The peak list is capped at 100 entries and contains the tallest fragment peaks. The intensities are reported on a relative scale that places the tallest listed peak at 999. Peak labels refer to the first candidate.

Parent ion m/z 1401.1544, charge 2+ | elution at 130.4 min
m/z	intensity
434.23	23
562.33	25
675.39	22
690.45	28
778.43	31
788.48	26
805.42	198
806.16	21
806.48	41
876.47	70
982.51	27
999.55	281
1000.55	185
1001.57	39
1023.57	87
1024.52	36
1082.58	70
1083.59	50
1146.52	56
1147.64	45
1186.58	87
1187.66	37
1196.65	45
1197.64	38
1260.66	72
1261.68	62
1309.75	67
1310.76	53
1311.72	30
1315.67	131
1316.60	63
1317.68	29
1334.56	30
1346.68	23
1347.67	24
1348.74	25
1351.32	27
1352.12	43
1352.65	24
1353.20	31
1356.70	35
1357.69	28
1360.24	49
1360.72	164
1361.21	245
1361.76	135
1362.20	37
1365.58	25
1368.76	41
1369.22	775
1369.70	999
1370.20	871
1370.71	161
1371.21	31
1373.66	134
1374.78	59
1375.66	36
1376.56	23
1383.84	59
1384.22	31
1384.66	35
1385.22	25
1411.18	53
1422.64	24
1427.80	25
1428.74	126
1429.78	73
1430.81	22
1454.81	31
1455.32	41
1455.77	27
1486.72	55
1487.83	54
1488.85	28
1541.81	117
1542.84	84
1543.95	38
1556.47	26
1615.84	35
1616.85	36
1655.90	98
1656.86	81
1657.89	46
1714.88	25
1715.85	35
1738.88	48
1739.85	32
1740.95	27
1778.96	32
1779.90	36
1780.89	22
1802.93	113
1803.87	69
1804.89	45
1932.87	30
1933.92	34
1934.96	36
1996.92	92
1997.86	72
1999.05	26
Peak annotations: 675.39 = y_5, 999.55 = y_8, 1146.52 = y_9, 1260.66 = y_10, 1373.66 = y_11, 1486.72 = y_12, 1615.84 = y_13, 1778.96 = y_14, 1996.92 = y_16, 434.23 = b_1, 562.33 = b_2, 690.45 = b_3, 805.42 = b_4, 876.47 = b_5, 1023.57 = b_6, 1186.58 = b_7, 1315.67 = b_8, 1428.74 = b_9, 1541.81 = b_10, 1655.90 = b_11, 1802.93 = b_12, 982.51 = y_8-NH3, 1356.70 = y_11-NH3, 1000.55 = y_8 13C, 1024.52 = b_6 13C, 1147.64 = y_9 13C, 1187.66 = b_7 13C, 1261.68 = y_10 13C, 1316.60 = b_8 13C, 1357.69 = y_11-NH3 13C, 1374.78 = y_11 13C, 1429.78 = b_9 13C, 1487.83 = y_12 13C, 1542.84 = b_10 13C, 1616.85 = y_13 13C, 1656.86 = b_11 13C, 1779.90 = y_14 13C, 1803.87 = b_12 13C, 1997.86 = y_16 13C
Possible sequences:
1) [+304.2054]-EQQN[+0.9840]AFYEILNM[+15.9949]PNLNEEQR (fairly confident, 95%)
Calculated monoisotopic mass: 2800.3281 Da
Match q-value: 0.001
Protein match: Immunoglobulin G-binding protein A (spa, P38507)
Position in protein: 161-180
Measured neutral mass: 2800.294 Da

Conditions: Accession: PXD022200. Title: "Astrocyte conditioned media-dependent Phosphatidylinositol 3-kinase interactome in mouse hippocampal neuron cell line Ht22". Species sampled: Mus musculus. Recorded for this sample: strain: Ht22; material: cells; extract: PI3K p85 immunoprecipitate; mixed channels: astrocyte conditioned media x3, cell-free media x3, blocking-peptide negative control. Proteolysis was carried out with trypsin. Run on Orbitrap Fusion, fragmented with CID. Fragments were measured at unit resolution, so match them within 0.5 m/z.